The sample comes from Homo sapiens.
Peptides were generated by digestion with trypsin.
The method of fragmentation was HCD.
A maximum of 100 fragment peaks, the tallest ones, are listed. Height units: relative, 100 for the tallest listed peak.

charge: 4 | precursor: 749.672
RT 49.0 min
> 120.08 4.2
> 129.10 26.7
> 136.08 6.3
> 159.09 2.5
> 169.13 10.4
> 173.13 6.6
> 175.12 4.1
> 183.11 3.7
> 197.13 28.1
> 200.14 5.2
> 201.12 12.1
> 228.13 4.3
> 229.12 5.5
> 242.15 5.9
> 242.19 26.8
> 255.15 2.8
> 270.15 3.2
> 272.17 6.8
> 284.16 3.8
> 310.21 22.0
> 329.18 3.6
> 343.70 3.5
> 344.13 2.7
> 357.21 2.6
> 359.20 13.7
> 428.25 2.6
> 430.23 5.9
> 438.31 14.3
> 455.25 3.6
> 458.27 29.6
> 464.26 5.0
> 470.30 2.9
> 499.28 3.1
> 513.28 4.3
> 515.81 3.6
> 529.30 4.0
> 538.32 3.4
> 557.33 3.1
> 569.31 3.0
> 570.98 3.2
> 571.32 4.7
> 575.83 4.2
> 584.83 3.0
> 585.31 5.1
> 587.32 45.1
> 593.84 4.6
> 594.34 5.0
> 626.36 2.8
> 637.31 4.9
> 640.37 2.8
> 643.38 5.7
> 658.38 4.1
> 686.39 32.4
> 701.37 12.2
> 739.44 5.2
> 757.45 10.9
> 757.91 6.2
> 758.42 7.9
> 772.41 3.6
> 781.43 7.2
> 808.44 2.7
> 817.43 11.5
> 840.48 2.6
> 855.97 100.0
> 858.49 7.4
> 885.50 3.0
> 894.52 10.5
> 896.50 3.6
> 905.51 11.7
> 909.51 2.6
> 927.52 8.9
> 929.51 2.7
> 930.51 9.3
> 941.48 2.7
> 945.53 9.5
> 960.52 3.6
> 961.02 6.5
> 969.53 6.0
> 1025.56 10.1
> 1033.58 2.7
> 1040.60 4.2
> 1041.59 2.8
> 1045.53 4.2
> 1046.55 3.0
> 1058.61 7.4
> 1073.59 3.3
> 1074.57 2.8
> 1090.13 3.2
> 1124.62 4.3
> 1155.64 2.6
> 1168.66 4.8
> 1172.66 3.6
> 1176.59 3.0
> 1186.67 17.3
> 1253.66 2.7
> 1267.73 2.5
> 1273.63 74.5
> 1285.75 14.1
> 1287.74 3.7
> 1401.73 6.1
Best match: LKDLSTVTSLQVPVLKPMDLMVEVSPR [0.98]
Intensity explained: 82% | Bond coverage: 24 of 26 | Protein match: Serine/threonine-protein phosphatase 2A 55 kDa regulatory subunit B gamma isoform (PPP2R2C, Q9Y2T4) | Species: Homo sapiens | Residues the ladder does not order: L1-K2, P13-V14
Ions assigned: 169.13 int. VP-CO, 173.13 int. LS-CO, 175.12 y(1)+, 183.11 int. LS-H2O, 197.13 int. VP, 200.14 int. QV-CO, 201.12 int. LS, 228.13 int. QV, 229.12 int. DL, 242.15 int. LQ, 242.19 b(2)+, 255.15 y(2)-NH3+, 272.17 y(2)+, 284.16 int. VSP, 310.21 int. PVL, 329.18 int. SLQ, 343.70 y(6)++, 344.13 int. PMD, 357.21 b(3)+, 359.20 y(3)+, 428.25 int. SLQV, 430.23 int. TSLQ, 438.31 int. PVLK, 458.27 y(4)+, 464.26 b(9)-H2O++, 470.30 b(4)+, 557.33 b(5)+, 569.31 y(5)-H2O+, 570.98 y(15)+++, 571.32 y(15)+++ iso1, 584.83 b(11)-H2O++, 587.32 y(5)+, 593.84 b(11)++, 594.34 b(11)++ iso1, 637.31 y(11)++, 640.37 b(6)-H2O+, 643.38 b(12)++, 658.38 b(6)+, 686.39 y(6)+, 701.37 y(12)++, 739.44 b(7)-H2O+, 757.45 b(7)+, 757.91 y(13)++, 817.43 y(7)+, 840.48 b(8)-H2O+, 855.97 y(15)++, 858.49 b(8)+, 896.50 y(16)-H2O++, 905.51 y(16)++, 927.52 b(9)-H2O+, 930.51 y(8)+, 945.53 b(9)+, 960.52 y(17)-H2O++, 961.02 y(17)-NH3++, 969.53 y(17)++, 1033.58 b(19)++, 1040.60 b(10)-H2O+, 1041.59 b(10)-NH3+, 1045.53 y(9)+, 1058.61 b(10)+, 1090.13 b(20)++, 1155.64 b(21)++, 1168.66 b(11)-H2O+, 1176.59 y(10)+, 1186.67 b(11)+, 1267.73 b(12)-H2O+, 1273.63 y(11)+, 1285.75 b(12)+, 1401.73 y(12)+